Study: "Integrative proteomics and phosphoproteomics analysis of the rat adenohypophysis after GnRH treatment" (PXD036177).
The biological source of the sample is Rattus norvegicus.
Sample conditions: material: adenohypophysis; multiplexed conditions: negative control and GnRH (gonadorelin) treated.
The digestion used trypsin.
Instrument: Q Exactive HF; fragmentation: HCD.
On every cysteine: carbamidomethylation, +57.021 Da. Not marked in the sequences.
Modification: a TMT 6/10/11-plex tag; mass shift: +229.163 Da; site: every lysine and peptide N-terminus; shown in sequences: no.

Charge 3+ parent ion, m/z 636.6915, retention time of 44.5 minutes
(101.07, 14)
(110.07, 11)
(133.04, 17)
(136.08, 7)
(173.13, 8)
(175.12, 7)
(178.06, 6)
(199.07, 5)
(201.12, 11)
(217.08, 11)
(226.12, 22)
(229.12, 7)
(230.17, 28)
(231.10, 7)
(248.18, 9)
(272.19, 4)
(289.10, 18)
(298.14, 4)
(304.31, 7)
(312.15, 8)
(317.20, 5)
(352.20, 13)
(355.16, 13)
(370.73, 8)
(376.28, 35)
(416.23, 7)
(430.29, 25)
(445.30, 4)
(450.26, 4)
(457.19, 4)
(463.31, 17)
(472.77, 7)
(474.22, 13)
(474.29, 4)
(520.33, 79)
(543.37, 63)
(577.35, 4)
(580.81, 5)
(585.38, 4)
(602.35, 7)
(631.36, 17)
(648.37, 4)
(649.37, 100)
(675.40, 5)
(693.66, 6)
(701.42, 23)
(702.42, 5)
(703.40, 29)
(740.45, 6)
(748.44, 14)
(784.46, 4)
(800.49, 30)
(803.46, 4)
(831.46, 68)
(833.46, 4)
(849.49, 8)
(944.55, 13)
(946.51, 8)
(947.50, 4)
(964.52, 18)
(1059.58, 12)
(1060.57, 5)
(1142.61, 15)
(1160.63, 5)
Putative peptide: SIICQIDTVEGSK 0.99
Modifications: only the fixed ones; Formula: C76[13C]8H144N18[15N]2O27S; Calculated monoisotopic mass: 1907.0440 Da; Explained intensity: 71%
Interpreted peaks:
(101.07, 14) immonium Q
(110.07, 11) ?
(133.04, 17) immonium C(cam)
(136.08, 7) ?
(173.13, 8) internal TV-CO
(175.12, 7) ?
(178.06, 6) ?
(199.07, 5) internal DT-H2O
(201.12, 11) internal TV
(217.08, 11) internal DT
(226.12, 22) ?
(229.12, 7) internal ID
(230.17, 28) intact tag
(231.10, 7) ?
(248.18, 9) ?
(272.19, 4) ?
(289.10, 18) internal CQ
(298.14, 4) ?
(304.31, 7) ?
(312.15, 8) ?
(317.20, 5) b1
(352.20, 13) ?
(355.16, 13) ?
(370.73, 8) ?
(376.28, 35) y1
(416.23, 7) ?
(430.29, 25) b2
(445.30, 4) y2-H2O
(450.26, 4) ?
(457.19, 4) ?
(463.31, 17) y2
(472.77, 7) ?
(474.22, 13) ?
(474.29, 4) ?
(520.33, 79) y3
(543.37, 63) b3
(577.35, 4) ?
(580.81, 5) ?
(585.38, 4) ?
(602.35, 7) ?
(631.36, 17) y4-H2O
(648.37, 4) ?
(649.37, 100) y4
(675.40, 5) a4
(693.66, 6) ?
(701.42, 23) ?
(702.42, 5) ?
(703.40, 29) b4
(740.45, 6) ?
(748.44, 14) y5
(784.46, 4) ?
(800.49, 30) ?
(803.46, 4) a5
(831.46, 68) b5
(833.46, 4) ?
(849.49, 8) y6
(944.55, 13) b6
(946.51, 8) y7-H2O
(947.50, 4) ?
(964.52, 18) y7
(1059.58, 12) b7
(1060.57, 5) y8-NH3
(1142.61, 15) b8-H2O
(1160.63, 5) ?